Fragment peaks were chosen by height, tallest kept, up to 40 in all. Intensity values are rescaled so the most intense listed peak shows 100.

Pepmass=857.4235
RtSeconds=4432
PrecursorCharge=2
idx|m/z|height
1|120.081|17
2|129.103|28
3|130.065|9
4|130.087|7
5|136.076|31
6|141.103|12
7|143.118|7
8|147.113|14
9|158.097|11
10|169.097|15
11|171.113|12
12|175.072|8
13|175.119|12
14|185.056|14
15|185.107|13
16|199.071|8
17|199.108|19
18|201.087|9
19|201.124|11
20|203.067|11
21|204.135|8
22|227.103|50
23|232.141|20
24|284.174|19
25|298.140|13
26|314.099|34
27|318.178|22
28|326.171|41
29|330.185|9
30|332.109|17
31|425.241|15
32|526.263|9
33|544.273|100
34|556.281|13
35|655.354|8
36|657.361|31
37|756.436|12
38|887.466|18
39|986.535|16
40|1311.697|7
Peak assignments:
147.113	y1
204.135	y2
318.178	y4
544.273	y6
657.361	y7
887.466	y9
986.535	y10
1311.697	y13
203.067	b2
332.109	b3
129.103	y1-H2O
130.087	y1-NH3
526.263	y6-H2O
185.056	b2-H2O
314.099	b3-H2O
175.072	a2
141.103	internal AP-CO
169.097	internal AP
199.108	internal PE-CO
201.087	internal EA
227.103	internal PE
298.140	internal EAP
326.171	internal PEV
330.185	internal VVM
425.241	internal PEVV
556.281	internal PEVVM
655.354	internal PEVVMV
Best hit: DSEAPEVVMVLPEGGGK
Assignment confidence: high
Chemical formula: C73H120N18O27S | Monoisotopic mass: 1712.8291 Da | Backbone bonds with an ion: 10 of 16 | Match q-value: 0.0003 | Observed mass: 1712.832 Da

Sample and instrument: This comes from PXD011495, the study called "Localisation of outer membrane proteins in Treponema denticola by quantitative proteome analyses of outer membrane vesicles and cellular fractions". The origin of the sample is Treponema denticola ATCC 35405. Sample details: strain: ATCC 35405. Proteins were digested with trypsin. Fragmentation was carried out by HCD, with Q Exactive as the instrument.